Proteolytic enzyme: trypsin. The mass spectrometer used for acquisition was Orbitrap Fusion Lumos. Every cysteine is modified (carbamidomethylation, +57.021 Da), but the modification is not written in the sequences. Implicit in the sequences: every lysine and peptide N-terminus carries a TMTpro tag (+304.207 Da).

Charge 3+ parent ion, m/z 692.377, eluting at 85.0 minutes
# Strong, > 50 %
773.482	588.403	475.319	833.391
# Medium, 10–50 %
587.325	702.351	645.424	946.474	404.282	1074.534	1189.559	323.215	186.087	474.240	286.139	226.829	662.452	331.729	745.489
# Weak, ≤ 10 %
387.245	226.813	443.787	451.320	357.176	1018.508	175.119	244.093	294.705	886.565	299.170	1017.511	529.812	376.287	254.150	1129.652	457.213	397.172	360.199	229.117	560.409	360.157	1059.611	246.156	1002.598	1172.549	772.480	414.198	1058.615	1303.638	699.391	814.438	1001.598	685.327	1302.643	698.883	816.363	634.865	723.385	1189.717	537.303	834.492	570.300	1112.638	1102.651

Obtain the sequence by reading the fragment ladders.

Neutral mass 2074.109 Da (precursor m/z 692.377, 3+).

From the C-terminus, the y series, with water plus one proton (19.018) as its origin:
y1 175.119: +156.101 = R
y2 246.156: +71.037 = A
y3 360.199: +114.043 = N
y4 474.240: +114.041 = N
y5 587.325: +113.085 = L/I
y6 702.351: +115.026 = D
y7 833.391: +131.040 = M
y8 946.474: +113.083 = L/I
y9 1017.511: +71.037 = A
y10 1074.534: +57.023 = G
y11 1189.559: +115.025 = D
y12 1302.643: +113.084 = L/I
MH+ exceeds the last y ion by 772.47, corresponding to a gap that this step does not resolve

With a proton (1.007) as the starting point, the b ladder from the N-terminus reads:
b1 404.282: +403.275 = V with the terminal +304.21
b2 475.319: +71.037 = A
b3 588.403: +113.084 = L/I
b4 645.424: +57.021 = G
b5 773.482: +128.058 = Q
b6 886.565: +113.083 = L/I
b7 1001.598: +115.033 = D
b8 1058.615: +57.017 = G
b9 1129.652: +71.037 = A

The spectrum is assigned to VALGQIDGALMDINNAR, calculated mass 2074.117 Da. These steps cannot tell L from I.

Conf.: 99%
Annotated peaks: 175.119 -> y1, 246.156 -> y2, 360.199 -> y3, 474.240 -> y4, 587.325 -> y5, 702.351 -> y6, 833.391 -> y7, 946.474 -> y8, 1017.511 -> y9, 1074.534 -> y10, 1189.559 -> y11, 1302.643 -> y12, 404.282 -> b1, 475.319 -> b2, 588.403 -> b3, 645.424 -> b4, 773.482 -> b5, 886.565 -> b6, 1001.598 -> b7, 1058.615 -> b8, 1129.652 -> b9, 457.213 -> y4-NH3, 570.300 -> y5-NH3, 685.327 -> y6-NH3, 816.363 -> y7-NH3, 376.287 -> a1, 560.409 -> a3, 745.489 -> a5, 186.087 -> internal GQ, 229.117 -> internal ID, 244.093 -> internal DGA, 286.139 -> internal IDG, 299.170 -> internal LGQ, 357.176 -> internal QID, 360.157 -> internal LMD, 414.198 -> internal GQID, 1018.508 -> y9 isotope, 1059.611 -> b8 isotope, 1303.638 -> y12 isotope